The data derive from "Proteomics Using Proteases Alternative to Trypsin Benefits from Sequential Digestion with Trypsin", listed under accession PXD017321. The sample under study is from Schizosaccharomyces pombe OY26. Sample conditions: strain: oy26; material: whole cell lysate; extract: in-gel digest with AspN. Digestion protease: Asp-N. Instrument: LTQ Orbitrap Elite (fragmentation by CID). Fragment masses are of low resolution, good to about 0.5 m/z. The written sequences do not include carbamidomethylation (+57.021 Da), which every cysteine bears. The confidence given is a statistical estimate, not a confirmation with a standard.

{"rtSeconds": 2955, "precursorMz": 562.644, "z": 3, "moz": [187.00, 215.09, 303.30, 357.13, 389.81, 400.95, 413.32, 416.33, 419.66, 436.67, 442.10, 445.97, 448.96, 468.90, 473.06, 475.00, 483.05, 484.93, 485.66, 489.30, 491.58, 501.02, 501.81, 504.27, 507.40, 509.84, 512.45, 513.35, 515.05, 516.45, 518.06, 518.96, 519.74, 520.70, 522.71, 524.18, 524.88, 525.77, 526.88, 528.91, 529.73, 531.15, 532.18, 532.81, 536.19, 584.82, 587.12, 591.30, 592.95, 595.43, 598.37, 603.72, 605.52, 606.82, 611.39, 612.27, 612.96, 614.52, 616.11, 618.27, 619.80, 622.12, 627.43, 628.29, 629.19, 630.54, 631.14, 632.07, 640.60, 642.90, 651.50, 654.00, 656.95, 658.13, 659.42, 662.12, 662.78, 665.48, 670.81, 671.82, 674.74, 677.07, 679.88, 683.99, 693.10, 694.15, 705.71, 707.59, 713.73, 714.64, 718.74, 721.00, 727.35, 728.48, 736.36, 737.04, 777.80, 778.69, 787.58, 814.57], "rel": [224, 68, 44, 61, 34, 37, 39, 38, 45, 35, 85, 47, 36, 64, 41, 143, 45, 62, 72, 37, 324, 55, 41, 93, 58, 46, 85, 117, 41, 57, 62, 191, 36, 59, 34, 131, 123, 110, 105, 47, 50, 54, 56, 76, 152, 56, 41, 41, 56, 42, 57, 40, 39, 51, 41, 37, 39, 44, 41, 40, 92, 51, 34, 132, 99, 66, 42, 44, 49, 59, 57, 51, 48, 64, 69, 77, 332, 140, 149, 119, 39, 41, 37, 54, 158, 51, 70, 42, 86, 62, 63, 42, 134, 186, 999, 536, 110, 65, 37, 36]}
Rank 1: DVSESKLRSKQAPQL, very strong
Calculated monoisotopic mass: 1684.9108 Da | Protein: Protein bfr2 (bfr2, Q9US05) | Position in protein: 51-65 | Taxon: Schizosaccharomyces pombe | Neutral mass: 1684.910 Da | Residues the ladder does not order: D1-V2, E4-A12, Q14-L15
Matched peaks: 187.00 [a2]; 215.09 [b2]; 357.13 [y3]; 491.58 [y13 3+]; 628.29 [b6-H2O or y11 2+]; 665.48 [b12 2+]; 693.10 [y12 2+]; 713.73 [b13 2+]; 736.36 [y13 2+]